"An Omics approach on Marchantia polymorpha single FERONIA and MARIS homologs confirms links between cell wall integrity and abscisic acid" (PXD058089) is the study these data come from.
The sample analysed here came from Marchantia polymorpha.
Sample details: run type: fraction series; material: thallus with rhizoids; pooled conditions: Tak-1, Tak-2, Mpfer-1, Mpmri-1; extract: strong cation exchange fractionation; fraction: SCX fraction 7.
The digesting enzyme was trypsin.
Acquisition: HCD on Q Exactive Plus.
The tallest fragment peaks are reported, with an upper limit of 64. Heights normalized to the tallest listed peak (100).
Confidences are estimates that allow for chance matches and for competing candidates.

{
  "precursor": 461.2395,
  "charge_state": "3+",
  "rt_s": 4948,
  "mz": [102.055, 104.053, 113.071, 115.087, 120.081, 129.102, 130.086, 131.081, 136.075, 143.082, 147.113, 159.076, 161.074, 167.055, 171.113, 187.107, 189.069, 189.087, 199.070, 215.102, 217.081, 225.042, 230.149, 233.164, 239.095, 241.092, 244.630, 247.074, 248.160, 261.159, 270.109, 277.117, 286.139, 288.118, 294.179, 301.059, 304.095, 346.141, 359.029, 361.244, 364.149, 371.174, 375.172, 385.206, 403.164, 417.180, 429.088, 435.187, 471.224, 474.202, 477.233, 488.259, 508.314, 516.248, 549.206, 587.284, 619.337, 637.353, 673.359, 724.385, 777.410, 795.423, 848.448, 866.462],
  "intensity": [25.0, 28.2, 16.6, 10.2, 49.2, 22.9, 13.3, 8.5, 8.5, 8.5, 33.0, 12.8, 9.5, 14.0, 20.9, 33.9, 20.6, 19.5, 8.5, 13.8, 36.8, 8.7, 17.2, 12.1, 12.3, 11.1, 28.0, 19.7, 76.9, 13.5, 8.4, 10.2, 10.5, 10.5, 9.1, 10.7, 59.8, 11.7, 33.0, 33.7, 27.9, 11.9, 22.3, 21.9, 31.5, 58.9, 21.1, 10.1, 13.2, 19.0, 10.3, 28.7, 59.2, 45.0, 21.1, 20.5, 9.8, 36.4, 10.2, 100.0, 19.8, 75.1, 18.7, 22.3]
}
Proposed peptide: IGMDVAASEFLTK (0.99)
Mods: none
Elemental formula: C61H100N14O20S
Precursor mass error: +0.6 ppm
Protein match: phosphopyruvate hydratase (AXG93_2839s1230, A0A176VEL9)
Location: 289-301
Order not fixed by the main ion series: I1-G2, M3-D4
Annotated peaks: {"y1+": 147.113, "y2+": 248.160, "y3+": 361.244, "y4+": 508.314, "y5+": 637.353, "y6+": 724.385, "y7+": 795.423, "y8+": 866.462, "b2+": 171.113, "b4+": 417.180, "b5+": 516.248, "b6+": 587.284, "y1-H2O+": 129.102, "y1-NH3+": 130.086, "y2-H2O+": 230.149, "y7-H2O+": 777.410, "y8-H2O+": 848.448, "internal-AA-CO": 115.087, "internal-AS-CO": 131.081, "internal-AA": 143.082, "internal-AS": 159.076, "internal-GM-CO": 161.074, "internal-DV-CO": 187.107, "internal-GM": 189.069, "internal-SE-CO": 189.087, "internal-SE-H2O": 199.070, "internal-DV": 215.102, "internal-SE": 217.081, "internal-FL-CO": 233.164, "internal-MD": 247.074, "internal-FL": 261.159, "internal-ASE-H2O": 270.109, "internal-EF": 277.117, "internal-DVA": 286.139, "internal-ASE": 288.118, "internal-GMD": 304.095, "internal-MDV": 346.141, "internal-SEF": 364.149, "internal-GMDV": 403.164, "internal-ASEF": 435.187, "internal-SEFL": 477.233, "imm(E)": 102.055, "imm(M)": 104.053, "imm(F)": 120.081}